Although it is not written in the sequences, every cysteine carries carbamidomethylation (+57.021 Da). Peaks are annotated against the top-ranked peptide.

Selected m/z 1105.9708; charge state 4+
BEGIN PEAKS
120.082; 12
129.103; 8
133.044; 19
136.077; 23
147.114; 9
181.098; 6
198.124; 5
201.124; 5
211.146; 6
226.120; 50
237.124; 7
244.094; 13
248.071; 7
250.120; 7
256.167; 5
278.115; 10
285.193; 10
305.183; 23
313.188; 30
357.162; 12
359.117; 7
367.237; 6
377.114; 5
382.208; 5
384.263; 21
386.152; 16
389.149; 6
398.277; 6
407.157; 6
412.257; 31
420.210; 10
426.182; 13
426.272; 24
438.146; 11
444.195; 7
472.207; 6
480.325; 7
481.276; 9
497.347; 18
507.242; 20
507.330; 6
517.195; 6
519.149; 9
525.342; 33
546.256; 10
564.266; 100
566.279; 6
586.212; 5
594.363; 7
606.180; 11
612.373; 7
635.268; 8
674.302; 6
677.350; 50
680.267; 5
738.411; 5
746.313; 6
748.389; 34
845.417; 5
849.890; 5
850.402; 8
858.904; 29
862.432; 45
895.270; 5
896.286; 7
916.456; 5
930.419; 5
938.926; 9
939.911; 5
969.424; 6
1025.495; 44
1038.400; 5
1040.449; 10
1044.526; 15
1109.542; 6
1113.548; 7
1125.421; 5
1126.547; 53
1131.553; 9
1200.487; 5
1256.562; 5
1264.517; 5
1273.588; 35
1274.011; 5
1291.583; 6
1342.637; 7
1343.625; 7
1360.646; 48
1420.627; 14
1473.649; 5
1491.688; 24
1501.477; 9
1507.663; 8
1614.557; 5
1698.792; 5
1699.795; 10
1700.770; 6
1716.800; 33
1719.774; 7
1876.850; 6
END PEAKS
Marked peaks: y1 +K 147.114, y3 +GT 305.183, y4 +D 420.210, y5 +S 507.242, y6 +G 564.266, y7 +I 677.350, y8 +A 748.389, y9 +N 862.432, y10 +Y 1025.495, y11 +T 1126.547, y13 +SF 1360.646, y14 +M 1491.688, y16 +PQ 1716.800, y16^2 858.904, y17 +C 1876.850, y17^2 938.926, b3 +VGV 256.167, b4 +G 313.188, b5 +V 412.257, b6 +I 525.342, b7 +S 612.373, b10 +GSC 916.456, b11 +Q 1044.526, b12 +S 1131.553, b13 +C 1291.583, b14 +E 1420.627, b15 +S 1507.663, y6-H2O 546.256, y13-H2O 1342.637, y13-NH3 1343.625, y16-H2O 1698.792, y16-H2O^2 849.890, b6-H2O 507.330, b7-H2O 594.363, b9-H2O 738.411, b12-H2O 1113.548, a2 129.103, a4 285.193, a5 384.263, a6 497.347, int(PQ-CO) 198.124, int(IS) 201.124, int(PQ) 226.120, int(DQ) 244.094, int(SC) 248.071, int(NY-CO) 250.120, int(NY) 278.115, int(PQM) 357.162, int(SCE) 377.114, int(CPQ) 386.152, int(ENY-H2O) 389.149, int(ENY) 407.157, int(NYC) 438.146, int(PQMS) 444.195, int(DQDL) 472.207, int(CPQM) 517.195, imm. F 120.082, imm. C(cam) 133.044, imm. Y 136.077, y16-H2O 13C 1699.795
Candidate peptides:
1. VGVGVISGSCQSCESCDQDLENYCPQMSFTYNAIGSDGTK: 99%
Molecular formula: C180H278N50O70S5 | Calculated mass: 4419.8334 Da | Cleavages seen: 25 of 39 | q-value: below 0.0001 | Protein: Probable cinnamyl alcohol dehydrogenase 9 (CAD9, P42734) | Protein positions: 94-133 | Organism: Arabidopsis thaliana | Precursor neutral mass: 4419.854 Da

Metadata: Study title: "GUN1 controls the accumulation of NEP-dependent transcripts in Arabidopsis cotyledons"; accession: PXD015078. The sample was taken from Arabidopsis thaliana. The sample: strain: Col-0; genotype: wild type; material: seedlings (cotyledons); treatment: lincomycin; time: 6 days after sowing; extract: soluble protein fraction. Protease for the digest: trypsin. The measurements were made on Q Exactive.